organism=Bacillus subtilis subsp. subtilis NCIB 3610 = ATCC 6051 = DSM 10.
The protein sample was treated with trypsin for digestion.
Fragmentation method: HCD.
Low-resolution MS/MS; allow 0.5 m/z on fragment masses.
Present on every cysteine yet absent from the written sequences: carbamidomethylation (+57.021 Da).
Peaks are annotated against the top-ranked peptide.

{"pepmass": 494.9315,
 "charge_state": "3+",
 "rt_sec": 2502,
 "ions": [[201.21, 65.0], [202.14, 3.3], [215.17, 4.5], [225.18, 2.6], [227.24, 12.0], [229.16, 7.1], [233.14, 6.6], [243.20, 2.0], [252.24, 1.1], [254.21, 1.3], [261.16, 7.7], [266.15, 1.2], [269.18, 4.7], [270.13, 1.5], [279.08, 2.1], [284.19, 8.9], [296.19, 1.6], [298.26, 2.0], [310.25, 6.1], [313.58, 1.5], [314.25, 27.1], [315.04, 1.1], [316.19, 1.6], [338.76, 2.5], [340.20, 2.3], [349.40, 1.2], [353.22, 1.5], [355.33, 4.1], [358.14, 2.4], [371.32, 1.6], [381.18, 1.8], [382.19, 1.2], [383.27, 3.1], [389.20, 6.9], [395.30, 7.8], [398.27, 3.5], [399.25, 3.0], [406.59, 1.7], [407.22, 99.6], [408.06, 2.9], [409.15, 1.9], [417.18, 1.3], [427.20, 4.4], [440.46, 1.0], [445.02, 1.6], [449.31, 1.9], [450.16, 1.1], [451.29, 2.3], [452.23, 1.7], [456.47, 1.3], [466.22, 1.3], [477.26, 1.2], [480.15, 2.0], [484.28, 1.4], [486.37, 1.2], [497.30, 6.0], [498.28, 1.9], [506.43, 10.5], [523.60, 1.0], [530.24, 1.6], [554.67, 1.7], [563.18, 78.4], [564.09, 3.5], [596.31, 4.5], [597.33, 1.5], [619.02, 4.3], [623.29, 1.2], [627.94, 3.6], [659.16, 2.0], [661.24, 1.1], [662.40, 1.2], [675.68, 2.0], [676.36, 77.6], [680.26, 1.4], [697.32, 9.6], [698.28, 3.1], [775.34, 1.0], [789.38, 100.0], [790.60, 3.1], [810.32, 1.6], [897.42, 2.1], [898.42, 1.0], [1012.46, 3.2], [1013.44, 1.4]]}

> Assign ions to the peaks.
ion	m/z
a2+	201.21
y6-H2O+++ or b4-H2O++	227.24
b2+	229.16
y2+	284.19
b3+	358.14
y3+	398.27
y4+	497.30
y4+ isotope	498.28
y10++	563.18
y5+	596.31
y5+ isotope	597.33
y11++	627.94
y6+	697.32
y6+ isotope	698.28
y9+	1012.46
y9+ isotope	1013.44

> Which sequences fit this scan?
DLELDSLTVVNHK
Estimated probability: 99%

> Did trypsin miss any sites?
Zero missed sites.

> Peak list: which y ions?
y2, y3, y4, y5, y6, y9, y10 and y11.

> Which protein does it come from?
Uncharacterized protein YkvS (ykvS, O31684), residues 40 to 52.

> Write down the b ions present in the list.
b2 and b3.